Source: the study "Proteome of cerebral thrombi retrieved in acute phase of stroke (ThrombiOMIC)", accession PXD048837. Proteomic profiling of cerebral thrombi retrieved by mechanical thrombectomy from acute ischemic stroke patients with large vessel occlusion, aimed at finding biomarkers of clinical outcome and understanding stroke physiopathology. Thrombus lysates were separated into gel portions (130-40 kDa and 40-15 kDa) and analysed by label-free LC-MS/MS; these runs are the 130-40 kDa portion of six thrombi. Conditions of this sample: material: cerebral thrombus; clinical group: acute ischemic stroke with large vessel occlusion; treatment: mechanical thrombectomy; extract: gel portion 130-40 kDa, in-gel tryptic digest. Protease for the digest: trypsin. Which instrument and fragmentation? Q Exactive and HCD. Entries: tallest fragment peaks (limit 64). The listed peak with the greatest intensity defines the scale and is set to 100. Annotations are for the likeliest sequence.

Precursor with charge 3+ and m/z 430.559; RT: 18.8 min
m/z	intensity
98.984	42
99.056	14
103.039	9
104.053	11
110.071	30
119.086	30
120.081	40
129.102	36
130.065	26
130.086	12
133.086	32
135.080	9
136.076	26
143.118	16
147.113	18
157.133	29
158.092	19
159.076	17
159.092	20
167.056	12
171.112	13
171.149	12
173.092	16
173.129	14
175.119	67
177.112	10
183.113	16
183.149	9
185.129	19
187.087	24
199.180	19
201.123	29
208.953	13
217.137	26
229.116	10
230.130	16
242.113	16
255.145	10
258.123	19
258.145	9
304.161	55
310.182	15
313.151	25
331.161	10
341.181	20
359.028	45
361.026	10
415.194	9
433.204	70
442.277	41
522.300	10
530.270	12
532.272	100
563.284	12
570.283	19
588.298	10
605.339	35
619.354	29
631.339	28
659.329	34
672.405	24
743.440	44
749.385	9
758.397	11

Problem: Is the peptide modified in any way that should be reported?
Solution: No modification to report.

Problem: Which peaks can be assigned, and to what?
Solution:
* 175.119 = y1
* 304.161 = y2
* 433.204 = y3
* 532.272 = y4
* 631.339 = y5
* 158.092 = b2 2+
* 588.298 = b4
* 659.329 = b5
* 758.397 = b6
* 415.194 = y3-H2O
* 258.123 = y4-NH3 2+
* 570.283 = b4-H2O
* 258.145 = internal SAV
* 159.092 = imm. W

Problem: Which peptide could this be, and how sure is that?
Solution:
1. KWWSAVVEER | 99%

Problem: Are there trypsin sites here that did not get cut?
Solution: 1 skipped, after K1.